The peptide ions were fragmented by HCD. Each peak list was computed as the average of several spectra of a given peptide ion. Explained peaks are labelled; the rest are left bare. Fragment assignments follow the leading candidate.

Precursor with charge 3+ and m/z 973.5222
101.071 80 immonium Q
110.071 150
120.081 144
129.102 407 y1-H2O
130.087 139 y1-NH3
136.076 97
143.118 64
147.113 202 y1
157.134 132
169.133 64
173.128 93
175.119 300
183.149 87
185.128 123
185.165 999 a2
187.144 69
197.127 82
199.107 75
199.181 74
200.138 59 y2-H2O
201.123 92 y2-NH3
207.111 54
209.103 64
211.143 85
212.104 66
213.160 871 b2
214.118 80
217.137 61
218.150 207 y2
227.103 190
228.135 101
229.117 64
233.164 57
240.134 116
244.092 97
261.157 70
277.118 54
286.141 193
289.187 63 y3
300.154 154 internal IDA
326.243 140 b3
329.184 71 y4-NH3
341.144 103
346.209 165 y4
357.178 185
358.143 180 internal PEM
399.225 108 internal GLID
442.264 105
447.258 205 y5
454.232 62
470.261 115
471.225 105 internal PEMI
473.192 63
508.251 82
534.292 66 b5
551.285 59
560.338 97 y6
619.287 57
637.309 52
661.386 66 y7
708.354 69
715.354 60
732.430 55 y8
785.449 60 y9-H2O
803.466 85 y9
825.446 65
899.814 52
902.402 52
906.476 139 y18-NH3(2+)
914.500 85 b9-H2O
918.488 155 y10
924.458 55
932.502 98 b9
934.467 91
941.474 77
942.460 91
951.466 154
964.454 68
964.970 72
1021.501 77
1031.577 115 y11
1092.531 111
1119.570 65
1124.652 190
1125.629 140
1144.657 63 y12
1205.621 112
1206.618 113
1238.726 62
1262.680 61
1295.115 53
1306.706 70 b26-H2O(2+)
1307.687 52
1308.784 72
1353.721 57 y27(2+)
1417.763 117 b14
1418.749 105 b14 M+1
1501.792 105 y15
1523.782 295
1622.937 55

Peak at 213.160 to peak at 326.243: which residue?
The residue mass of leucine or isoleucine (L/I) is 113.084, which matches the gap of 113.083.

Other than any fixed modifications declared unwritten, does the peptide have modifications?
Yes, it has a sodium ion in place of a proton on D5.

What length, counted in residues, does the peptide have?
It has 29 residues.

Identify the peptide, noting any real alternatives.
LVLADGLIDASAQKPEMIIDAATLTGAAK, carrying a sodium ion in place of a proton (+21.982 Da) at an undetermined site
Conf.: 99%
Runners-up: none